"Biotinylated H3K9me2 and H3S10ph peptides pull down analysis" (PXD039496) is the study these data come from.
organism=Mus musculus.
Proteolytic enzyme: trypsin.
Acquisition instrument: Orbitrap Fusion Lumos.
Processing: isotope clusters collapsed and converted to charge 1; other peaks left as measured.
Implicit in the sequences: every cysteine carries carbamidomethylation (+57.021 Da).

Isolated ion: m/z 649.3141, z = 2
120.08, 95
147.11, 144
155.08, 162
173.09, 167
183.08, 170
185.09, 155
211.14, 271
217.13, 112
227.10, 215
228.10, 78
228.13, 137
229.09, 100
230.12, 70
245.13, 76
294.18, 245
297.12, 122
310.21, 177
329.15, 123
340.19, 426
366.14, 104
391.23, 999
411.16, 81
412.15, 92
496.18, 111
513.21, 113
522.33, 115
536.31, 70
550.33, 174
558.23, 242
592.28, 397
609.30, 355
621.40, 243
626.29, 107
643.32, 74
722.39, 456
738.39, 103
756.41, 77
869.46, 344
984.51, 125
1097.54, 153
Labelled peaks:
ion	m/z
y1+	147.11
y2+	294.18
y3+	391.23
y4+	609.30
y5+	722.39
y6+	869.46
y8+	1097.54
y4-NH3+	592.28
b2-H2O+	183.08
b3-H2O+	297.12
b4-H2O+	411.16
b4-NH3+	412.15
b5-H2O+	558.23
a2+	173.09
int(PF-CO)	217.13
int(NN)	229.09
int(PF)	245.13
imm F	120.08
ID: EANNFLW[Dioxidation]PFK
P(correct): 90%
Runners-up: none found
Mods: dioxidation on W7
Molecular formula: C62H84N14O17
Neutral mass: 1296.614 Da
Order not fixed by the main ion series: E1-A2